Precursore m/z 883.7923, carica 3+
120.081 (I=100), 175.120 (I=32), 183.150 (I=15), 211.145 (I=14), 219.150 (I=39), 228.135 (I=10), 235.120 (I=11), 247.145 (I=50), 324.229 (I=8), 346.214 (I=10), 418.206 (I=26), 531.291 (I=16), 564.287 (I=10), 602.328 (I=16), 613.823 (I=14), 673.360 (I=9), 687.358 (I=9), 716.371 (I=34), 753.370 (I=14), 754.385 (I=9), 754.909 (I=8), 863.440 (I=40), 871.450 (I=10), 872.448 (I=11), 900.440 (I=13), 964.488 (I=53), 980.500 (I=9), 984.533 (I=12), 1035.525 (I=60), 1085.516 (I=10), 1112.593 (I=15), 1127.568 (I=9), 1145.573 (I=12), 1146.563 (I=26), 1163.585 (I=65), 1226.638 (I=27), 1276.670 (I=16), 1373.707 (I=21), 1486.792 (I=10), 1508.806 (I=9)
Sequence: VFIQPHYLQNFVQATFNALGADR [firm]
Modifications: none
Precursor error: +1.9 ppm
Order taken from the database: V1-F2, Q4-V12, G20-D22
Fragment ions:
175.12 y1
418.21 y4
531.29 y5
602.33 y6
716.37 y7
863.44 y8
964.49 y9
1035.53 y10
1163.59 y11
1145.57 y20(2+)
247.15 b2
1486.79 b12
1146.56 y11-NH3
219.15 a2
228.14 internal-VQ
235.12 internal-PH
753.37 internal-PHYLQN
120.08 imm. F

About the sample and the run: The digestion used trypsin. The data were collected using HCD fragmentation.